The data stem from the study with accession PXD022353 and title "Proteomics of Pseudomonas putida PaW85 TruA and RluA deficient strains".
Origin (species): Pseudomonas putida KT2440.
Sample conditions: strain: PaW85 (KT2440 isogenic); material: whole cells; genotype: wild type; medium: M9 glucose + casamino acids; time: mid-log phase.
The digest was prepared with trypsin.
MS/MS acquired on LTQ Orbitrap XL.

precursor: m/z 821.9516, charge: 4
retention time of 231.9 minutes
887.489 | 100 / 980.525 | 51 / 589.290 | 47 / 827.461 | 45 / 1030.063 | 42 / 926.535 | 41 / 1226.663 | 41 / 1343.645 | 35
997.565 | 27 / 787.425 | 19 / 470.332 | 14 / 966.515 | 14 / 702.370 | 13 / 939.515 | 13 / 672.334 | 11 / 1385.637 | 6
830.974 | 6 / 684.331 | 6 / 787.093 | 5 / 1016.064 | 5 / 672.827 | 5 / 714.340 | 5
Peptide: VRNDVALQAPTRPLQNWVTQAVENNPLLK
Match probability: 0.90
Molecular formula: C145H238N44O43 | Mass error: -0.5 ppm | Matched intensity: 66% | Backbone bonds with an ion: 7 of 28 | Observed mass: 3283.777 Da | Residues the ladder does not order: V1-N16, T19-Q20, E23-N25, P26-K29
Fragment assignments: y4 = 470.332, y7 = 827.461, y8 = 926.535, y9 = 997.565, y11 = 1226.663, b16^2 = 887.489, b17^2 = 980.525, b18^2 = 1030.063, b21^3 = 787.093